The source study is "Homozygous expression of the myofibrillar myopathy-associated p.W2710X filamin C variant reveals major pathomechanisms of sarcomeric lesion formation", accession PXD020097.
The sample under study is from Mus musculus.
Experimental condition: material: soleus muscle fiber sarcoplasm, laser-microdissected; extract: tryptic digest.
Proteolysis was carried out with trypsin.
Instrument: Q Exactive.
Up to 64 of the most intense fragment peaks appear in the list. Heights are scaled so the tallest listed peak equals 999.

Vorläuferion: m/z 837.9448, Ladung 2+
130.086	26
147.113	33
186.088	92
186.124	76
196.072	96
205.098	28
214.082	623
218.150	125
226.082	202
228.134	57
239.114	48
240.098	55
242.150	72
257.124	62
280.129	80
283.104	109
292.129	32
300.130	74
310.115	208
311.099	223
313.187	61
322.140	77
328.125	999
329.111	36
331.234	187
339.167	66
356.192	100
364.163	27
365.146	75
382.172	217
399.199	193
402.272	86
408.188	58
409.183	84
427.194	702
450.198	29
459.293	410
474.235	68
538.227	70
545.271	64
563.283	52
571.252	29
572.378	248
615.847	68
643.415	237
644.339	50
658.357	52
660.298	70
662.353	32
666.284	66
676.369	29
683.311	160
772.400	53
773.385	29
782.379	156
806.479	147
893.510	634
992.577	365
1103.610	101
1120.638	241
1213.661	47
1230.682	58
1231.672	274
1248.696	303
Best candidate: (+27.99)-GQNVQQVSYAIGALAK
Reliability: leaning
Observed mass: 1673.875 Da
Annotated peaks: y1-NH3 at 130.086, y1 at 147.113, a2 at 186.088, b2-H2O at 196.072, b2 at 214.082, y2 at 218.150, internal VQ at 228.134, internal AIG at 242.150, internal QQ at 257.124, a3 at 300.130, b3-H2O at 310.115, b3-NH3 at 311.099, internal AIGA at 313.187, internal SYA at 322.140, b3 at 328.125, y3 at 331.234, internal VQQ at 356.192, a4 at 399.199, y4 at 402.272, b4-H2O at 409.183, b4 at 427.194, y5 at 459.293, b5-NH3 at 538.227, y6 at 572.378, y12-H2O^2 at 615.847, y7 at 643.415, b6-NH3 at 666.284, b6 at 683.311, b7 at 782.379, y8 at 806.479, y9 at 893.510, y10 at 992.577, y11-NH3 at 1103.610, y11 at 1120.638, y12-H2O at 1230.682, y12-NH3 at 1231.672, y12 at 1248.696